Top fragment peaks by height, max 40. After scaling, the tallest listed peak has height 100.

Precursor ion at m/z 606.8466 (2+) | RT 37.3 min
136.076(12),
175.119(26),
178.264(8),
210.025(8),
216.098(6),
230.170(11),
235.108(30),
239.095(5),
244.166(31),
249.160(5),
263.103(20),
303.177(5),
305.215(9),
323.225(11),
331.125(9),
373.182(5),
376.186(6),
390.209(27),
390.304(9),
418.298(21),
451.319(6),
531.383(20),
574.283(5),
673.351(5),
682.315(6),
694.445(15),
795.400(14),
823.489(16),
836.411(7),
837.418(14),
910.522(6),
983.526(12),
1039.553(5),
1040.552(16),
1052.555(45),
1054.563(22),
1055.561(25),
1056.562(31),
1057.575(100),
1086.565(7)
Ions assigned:
  175.12 y1
  303.18 y2
  390.21 y3
  682.32 y5
  795.40 y6
  418.30 b1
  531.38 b2
  694.45 b3
  823.49 b4
  910.52 b5
  373.18 y3-NH3
  390.30 a1
  136.08 Y immonium
  305.22 whole tag
Call: [TMTpro]-ILYESQR
Confidence in the match: 90%
Error: -4.0 ppm; Matched intensity: 30%; Bond coverage: 6 of 6; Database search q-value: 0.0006; Protein match: 2-oxoisovalerate dehydrogenase subunit alpha, mitochondrial (Bckdha, P50136); Location: 115-121; Observed mass: 1211.679 Da; Residues whose order the peaks leave open: none

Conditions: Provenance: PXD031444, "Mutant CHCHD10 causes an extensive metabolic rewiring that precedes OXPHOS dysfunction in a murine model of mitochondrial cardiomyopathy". Biological source: Mus musculus. Sample details: material: heart. For digestion, trypsin was used. Instrument and fragmentation method: Orbitrap Fusion Lumos, HCD.